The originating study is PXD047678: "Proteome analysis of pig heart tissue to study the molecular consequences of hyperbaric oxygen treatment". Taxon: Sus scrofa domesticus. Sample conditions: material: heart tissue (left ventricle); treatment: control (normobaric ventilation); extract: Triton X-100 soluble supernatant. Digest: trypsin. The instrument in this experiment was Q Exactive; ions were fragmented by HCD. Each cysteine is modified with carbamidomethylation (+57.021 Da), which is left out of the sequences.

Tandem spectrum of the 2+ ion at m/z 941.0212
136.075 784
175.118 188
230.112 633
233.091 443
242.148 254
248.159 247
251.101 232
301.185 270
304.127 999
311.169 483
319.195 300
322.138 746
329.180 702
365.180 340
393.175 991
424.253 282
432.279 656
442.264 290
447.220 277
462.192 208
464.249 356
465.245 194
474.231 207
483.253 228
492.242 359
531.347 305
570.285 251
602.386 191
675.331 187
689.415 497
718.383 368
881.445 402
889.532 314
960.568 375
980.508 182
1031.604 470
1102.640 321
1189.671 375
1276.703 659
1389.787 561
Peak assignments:
y2 +TK: 248.159
y3 +A: 319.195
y4 +L: 432.279
y5 +V: 531.347
y6 +A: 602.386
y7 +S: 689.415
y9 +TV: 889.532
y10 +A: 960.568
y11 +A: 1031.604
y12 +A: 1102.640
y13 +S: 1189.671
y14 +S: 1276.703
y15 +L: 1389.787
b2 +YS: 251.101
b3 +A: 322.138
b4 +A: 393.175
b5 +V: 492.242
y3-H2O: 301.185
b2-H2O: 233.091
b3-H2O: 304.127
b5-H2O: 474.231
a4: 365.180
a5: 464.249
int SAA: 230.112
int AAV: 242.148
int SAAV: 329.180
imm Y: 136.075
Plausible peptides: {"YSAAVLSSAAATVSAVLATK": "secure, 99%"}
Mods: none; Chemical formula: C83H141N21O28; Theoretical neutral mass: 1880.0255 Da; Backbone bonds with an ion: 16 of 19; Source protein: PDZ and LIM domain 5 (PDLIM5, A0A8D1KNL1); Location: 273-292; Species: Sus scrofa; Order not fixed by the main ion series: Y1-S2, T12-V13, T19-K20